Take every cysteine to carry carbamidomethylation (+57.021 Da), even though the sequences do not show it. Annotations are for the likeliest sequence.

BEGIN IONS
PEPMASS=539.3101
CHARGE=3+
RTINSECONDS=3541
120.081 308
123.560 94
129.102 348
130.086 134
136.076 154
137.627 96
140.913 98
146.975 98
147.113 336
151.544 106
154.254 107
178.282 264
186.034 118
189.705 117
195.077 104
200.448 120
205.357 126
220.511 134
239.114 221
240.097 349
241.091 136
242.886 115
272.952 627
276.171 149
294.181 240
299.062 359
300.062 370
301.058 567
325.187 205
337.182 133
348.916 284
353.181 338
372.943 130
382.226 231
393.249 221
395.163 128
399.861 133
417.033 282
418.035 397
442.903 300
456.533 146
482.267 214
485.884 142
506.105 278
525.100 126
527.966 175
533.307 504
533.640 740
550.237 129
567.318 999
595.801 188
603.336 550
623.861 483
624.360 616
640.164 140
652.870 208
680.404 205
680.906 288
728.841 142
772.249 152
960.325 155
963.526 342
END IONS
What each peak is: 147.11: y1 +K; 294.18: y2 +F; 393.25: y3 +V; 382.23: y6++ +VRD; 963.53: y8 +AE; 482.27: y8++; 567.32: y10++ +GL; 623.86: y11++ +I; 680.40: y12++ +I; 129.10: y1-H2O; 130.09: y1-NH3; 276.17: y2-H2O; 239.11: b2-H2O; 240.10: b2-NH3; 353.18: b3-NH3; 603.34: b11-H2O++; 652.87: b12-H2O++; 533.31: precursor-H2O+++; 533.64: precursor-NH3+++; 120.08: imm F; 624.36: y11++ isotope; 680.91: y12++ isotope
Best candidate: QQIIGLAEVRDVFK (99%)
Modified residues: none
Formula: C73H122N20O21
Precursor mass error: -0.5 ppm
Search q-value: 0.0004
Taxon: Escherichia coli
Measured neutral mass: 1614.908 Da
Order taken from the database: G5-L6, A7-E8, V9-D11

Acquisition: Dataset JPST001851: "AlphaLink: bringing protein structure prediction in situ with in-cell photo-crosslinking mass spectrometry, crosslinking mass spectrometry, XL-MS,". Sampled organism(s): Escherichia coli. Experimental condition: run type: fraction series; strain: K12; material: cells; treatment: photo-leucine labelling and in-cell UV crosslinking; dose: 0.75 mM photo-leucine; time: 22 h growth; medium: M9 minimal medium with 0.2% glucose; extract: membrane fraction, crosslinked peptides enriched by SCX and SEC; fraction: SCX20_SEC10. The sample was digested using trypsin. Tandem mass spectra were obtained on Orbitrap Fusion Lumos.